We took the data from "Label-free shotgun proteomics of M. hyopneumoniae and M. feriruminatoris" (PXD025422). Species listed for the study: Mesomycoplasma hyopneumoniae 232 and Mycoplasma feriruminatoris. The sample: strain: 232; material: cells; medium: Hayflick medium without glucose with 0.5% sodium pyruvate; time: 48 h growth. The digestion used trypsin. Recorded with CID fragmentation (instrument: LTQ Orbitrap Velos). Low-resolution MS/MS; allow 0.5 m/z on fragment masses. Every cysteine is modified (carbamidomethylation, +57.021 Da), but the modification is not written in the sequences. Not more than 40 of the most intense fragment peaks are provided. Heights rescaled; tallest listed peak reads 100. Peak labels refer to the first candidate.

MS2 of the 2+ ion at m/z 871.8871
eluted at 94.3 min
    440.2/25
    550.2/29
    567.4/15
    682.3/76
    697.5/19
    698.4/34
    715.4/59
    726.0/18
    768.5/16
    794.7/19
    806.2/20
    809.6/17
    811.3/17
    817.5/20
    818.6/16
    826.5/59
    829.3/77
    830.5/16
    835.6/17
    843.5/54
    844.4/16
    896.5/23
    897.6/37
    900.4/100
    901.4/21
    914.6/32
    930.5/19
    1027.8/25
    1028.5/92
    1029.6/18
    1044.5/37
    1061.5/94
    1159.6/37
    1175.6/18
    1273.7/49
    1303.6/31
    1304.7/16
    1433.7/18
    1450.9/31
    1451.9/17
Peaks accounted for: 440.2 is y3, 550.2 is y4-H2O, 567.4 is b5-NH3, 682.3 is y5, 697.5 is b6-H2O, 698.4 is b6-NH3, 715.4 is b6, 826.5 is b7-NH3, 829.3 is y6, 830.5 is y6+i, 843.5 is b7, 844.4 is b7+i, 896.5 is b8-H2O, 900.4 is y7, 901.4 is y7+i, 914.6 is b8, 1028.5 is y8, 1029.6 is y8+i, 1044.5 is b9-NH3, 1061.5 is b9, 1159.6 is y9, 1175.6 is b10, 1273.7 is y10, 1303.6 is b11, 1304.7 is b11+i, 1433.7 is b12-NH3
Proposed sequence: ELNINMQAFNQFCN (confidence 0.99)
Mods: only the fixed ones | Molecular formula: C74H111N21O24S2 | Precursor error: +2.5 ppm | Share of listed intensity explained: 79% | Backbone bonds with an ion: 8 of 13 | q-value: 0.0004 | Species: Mesomycoplasma hyopneumoniae | Termini: one end was not made by the enzyme | Residues the ladder does not order: E1-I4, F12-N14